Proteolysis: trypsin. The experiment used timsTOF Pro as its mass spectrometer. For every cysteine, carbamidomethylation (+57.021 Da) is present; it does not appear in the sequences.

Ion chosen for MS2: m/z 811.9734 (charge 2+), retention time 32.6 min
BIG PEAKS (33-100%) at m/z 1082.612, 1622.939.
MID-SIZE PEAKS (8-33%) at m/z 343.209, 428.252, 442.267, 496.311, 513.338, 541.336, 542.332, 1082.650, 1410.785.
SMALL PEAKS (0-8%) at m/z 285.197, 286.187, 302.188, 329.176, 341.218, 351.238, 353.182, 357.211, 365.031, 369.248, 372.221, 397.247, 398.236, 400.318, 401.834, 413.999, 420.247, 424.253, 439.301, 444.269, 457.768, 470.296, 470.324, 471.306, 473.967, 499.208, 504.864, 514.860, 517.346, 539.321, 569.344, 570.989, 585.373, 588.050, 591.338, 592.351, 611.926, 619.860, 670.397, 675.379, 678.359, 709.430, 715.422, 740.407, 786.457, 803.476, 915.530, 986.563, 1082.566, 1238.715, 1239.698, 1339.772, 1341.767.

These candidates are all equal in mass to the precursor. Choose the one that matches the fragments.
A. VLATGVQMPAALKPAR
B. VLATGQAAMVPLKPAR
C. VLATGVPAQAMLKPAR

C - VLATGVPAQAMLKPAR. b and y ions matched: 10 for A, 8 for B and 14 for C.

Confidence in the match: 99%
Peak identities: y3 = 343.209, b5-H2O = 424.253, b5 = 442.267, y8 2+ = 457.768, y4 = 471.306, a6 = 513.338, b6 = 541.336, y11 2+ = 591.338, y12 2+ = 619.860, b8 = 709.430, y6 = 715.422, y7 = 786.457, parent-NH3 2+ = 803.476, y10 = 1082.612, y12 = 1238.715, y13 = 1339.772, y14 = 1410.785, parent = 1622.939